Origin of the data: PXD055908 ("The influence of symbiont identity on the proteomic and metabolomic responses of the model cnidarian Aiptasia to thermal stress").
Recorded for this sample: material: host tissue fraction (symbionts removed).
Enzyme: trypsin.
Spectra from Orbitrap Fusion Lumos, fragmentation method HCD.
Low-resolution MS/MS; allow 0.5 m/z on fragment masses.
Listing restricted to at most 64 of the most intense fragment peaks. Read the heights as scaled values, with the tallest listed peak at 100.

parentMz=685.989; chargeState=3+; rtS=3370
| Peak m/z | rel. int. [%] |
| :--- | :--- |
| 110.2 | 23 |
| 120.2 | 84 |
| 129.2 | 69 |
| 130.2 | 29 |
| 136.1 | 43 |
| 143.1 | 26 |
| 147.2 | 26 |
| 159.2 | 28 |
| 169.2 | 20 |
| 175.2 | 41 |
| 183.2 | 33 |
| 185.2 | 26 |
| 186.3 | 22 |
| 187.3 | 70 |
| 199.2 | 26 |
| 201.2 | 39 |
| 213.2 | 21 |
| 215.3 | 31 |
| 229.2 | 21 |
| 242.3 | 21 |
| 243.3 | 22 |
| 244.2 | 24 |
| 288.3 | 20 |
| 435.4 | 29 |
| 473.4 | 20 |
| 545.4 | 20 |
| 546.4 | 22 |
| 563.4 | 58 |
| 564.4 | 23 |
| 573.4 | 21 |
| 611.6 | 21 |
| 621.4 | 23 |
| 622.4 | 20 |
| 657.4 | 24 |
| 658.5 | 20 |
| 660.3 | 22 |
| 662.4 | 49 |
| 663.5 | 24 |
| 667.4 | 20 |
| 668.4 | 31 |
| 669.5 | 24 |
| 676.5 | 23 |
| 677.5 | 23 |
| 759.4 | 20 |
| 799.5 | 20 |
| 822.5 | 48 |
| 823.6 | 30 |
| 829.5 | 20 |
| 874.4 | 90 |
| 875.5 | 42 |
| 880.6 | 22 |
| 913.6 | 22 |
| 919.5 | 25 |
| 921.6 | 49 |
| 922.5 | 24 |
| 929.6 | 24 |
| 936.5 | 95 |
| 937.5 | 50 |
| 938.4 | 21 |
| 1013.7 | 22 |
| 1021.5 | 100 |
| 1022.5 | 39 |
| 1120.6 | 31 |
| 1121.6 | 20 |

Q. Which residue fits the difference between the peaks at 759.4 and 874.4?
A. The two peaks differ by 115.0; this matches aspartate (D), residue mass 115.0.

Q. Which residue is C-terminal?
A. R, that is, arginine.

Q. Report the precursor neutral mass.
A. 2054.945 Da. Working: subtract the proton mass 1.00728 from the m/z, then multiply by 3.

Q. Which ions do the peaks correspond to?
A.
m/z 175.2: y1
m/z 288.3: y2
m/z 435.4: y3
m/z 563.4: y4
m/z 662.4: y5
m/z 822.5: y6
m/z 936.5: y7
m/z 921.6: y15++
m/z 215.3: b2
m/z 759.4: b7
m/z 874.4: b8
m/z 1021.5: b9
m/z 1120.6: b10
m/z 545.4: y4-H2O
m/z 546.4: y4-NH3
m/z 919.5: y7-NH3
m/z 187.3: a2
m/z 244.2: a3
m/z 120.2: imm(F)
m/z 564.4: y4 iso1
m/z 663.5: y5 iso1
m/z 823.6: y6 iso1
m/z 875.5: b8 iso1
m/z 937.5: y7 iso1
m/z 1022.5: b9 iso1
m/z 1121.6: b10 iso1

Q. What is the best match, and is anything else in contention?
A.
* DVGSRDEDFVNC[Carbamidomethyl]VQFIR: almost certain